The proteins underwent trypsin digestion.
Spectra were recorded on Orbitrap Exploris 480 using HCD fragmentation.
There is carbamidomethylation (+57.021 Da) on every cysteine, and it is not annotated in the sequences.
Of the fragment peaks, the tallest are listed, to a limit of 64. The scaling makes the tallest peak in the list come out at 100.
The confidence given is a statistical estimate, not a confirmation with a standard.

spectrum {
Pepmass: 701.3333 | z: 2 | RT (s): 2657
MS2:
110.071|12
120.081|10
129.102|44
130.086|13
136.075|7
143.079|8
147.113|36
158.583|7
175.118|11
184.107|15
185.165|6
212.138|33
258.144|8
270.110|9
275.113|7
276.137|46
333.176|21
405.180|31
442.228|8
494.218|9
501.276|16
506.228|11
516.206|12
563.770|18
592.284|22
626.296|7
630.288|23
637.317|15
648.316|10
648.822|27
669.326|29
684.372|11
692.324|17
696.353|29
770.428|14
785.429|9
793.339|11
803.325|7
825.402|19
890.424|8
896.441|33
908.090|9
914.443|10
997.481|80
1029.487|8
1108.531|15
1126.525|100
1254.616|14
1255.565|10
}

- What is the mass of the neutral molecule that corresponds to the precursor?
  That works out to 1400.652 Da: (m/z − 1.00728) × 2.

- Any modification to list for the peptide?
  Yes, this peptide has oxidation on M1.

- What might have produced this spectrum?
  M[+15.9949]KETAESYLGEK
Estimated confidence: 99%
Not ruled out: none found

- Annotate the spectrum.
  b10: 1126.53
y9: 997.48
b2: 276.14
y1-H2O: 129.10
y1: 147.11
b2-CH4SO: 212.14
y8: 896.44
b3: 405.18
y6: 696.35
y3: 333.18
y7: 825.40
y10(2+): 563.77
prec-H2O(2+): 692.32
y10-H2O: 1108.53
y11: 1254.62
y1-NH3: 130.09
b4: 506.23
b7: 793.34
b11: 1255.57
y2-H2O: 258.14
b4-CH4SO: 442.23
Y immonium: 136.08

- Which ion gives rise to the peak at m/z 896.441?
  The ion y8 gives the peak at m/z 896.441; it corresponds to the last 8 residues (AESYLGEK), charge 1+.

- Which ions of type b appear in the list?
  b2, b3, b4, b7, b10 and b11.

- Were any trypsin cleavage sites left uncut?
  Missed cleavage count: 1; located after K2.